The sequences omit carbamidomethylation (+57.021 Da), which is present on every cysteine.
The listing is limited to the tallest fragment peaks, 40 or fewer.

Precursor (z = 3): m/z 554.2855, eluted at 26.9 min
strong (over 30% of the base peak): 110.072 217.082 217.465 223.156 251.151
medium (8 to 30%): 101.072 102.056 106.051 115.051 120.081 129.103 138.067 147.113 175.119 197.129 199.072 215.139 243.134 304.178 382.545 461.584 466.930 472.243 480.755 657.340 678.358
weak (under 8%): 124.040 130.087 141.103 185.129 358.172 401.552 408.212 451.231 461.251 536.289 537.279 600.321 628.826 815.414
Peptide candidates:
1. HLAELNHQK(gg)QLES - confident
Mods: a diglycine remnant of ubiquitin on K9
Chemical formula: C70H113N23O24
Intensity explained: 62%
Bond coverage: 7 of 12
From protein: Prosaposin (PSAP, P07602)
Residues: 144-156
Organism: Homo sapiens
Neutral mass: 1659.835 Da
Peptide ends: one end was not made by the enzyme
Order not fixed by the main ion series: H1-L2, A3-E4, L5-N6, K9-Q10, L11-E12
Ion assignments: Imm-Q (101.072), Imm-E (102.056), y1+ (106.051), Imm-H (110.072), internal LA (185.129), internal EL-CO (215.139), y2-H2O+ (217.082), a2+ (223.156), internal EL (243.134), b2+ (251.151), b3-H2O+ (304.178), b7++ (408.212), b4+ (451.231), b8++ (472.243), b10++ (657.340), b6+ (678.358), b7+ (815.414)

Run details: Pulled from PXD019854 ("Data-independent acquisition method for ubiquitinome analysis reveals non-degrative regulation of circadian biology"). The sample analysed here came from Homo sapiens. Conditions of this sample: strain: U2OS; material: cells; treatment: MG132 (proteasome inhibitor); dose: 10 µM; time: 4 h; medium: DMEM with 10% fetal bovine serum; extract: diGly (K-ε-GG) antibody enrichment; fraction: pool P2. Proteins were proteolysed with trypsin. The spectra come from Q Exactive, and fragmentation was by HCD.